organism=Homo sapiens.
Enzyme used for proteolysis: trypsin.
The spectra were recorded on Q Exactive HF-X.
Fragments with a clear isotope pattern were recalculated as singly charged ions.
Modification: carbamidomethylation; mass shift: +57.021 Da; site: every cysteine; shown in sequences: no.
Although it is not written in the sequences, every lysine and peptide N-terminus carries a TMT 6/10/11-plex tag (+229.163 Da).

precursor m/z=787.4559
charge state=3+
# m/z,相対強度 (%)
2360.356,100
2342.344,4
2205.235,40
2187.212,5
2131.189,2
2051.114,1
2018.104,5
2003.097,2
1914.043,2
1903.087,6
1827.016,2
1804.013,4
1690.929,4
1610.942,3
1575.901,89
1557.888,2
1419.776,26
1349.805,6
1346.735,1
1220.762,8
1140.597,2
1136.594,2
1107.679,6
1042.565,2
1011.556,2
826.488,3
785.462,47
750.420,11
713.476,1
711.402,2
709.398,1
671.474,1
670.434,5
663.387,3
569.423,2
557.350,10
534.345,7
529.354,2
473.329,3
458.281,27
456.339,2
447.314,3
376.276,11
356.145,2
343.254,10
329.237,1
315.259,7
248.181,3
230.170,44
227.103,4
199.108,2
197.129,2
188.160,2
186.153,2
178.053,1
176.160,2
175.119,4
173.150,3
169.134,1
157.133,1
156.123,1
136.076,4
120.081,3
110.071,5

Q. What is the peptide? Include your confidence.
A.
1) IDVLDPEELKSESAK [99%]

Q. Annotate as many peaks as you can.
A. 199.108: int. PE-CO; 227.103: int. PE; 230.170: tag ion; 315.259: a1; 343.254: b1; 356.145: int. PEE; 376.276: y1; 447.314: y2; 458.281: b2; 529.354: a3; 534.345: y3; 557.350: b3; 663.387: y4; 670.434: b4; 750.420: y5; 785.462: b5; 826.488: int. PEELK; 1011.556: b7; 1107.679: y6; 1140.597: b8; 1220.762: y7; 1349.805: y8; 1557.888: y10-H2O; 1575.901: y10; 1610.942: b10; 1690.929: y11; 1804.013: y12; 1827.016: b12; 1903.087: y13; 1914.043: b13; 2018.104: y14; 2360.356: precursor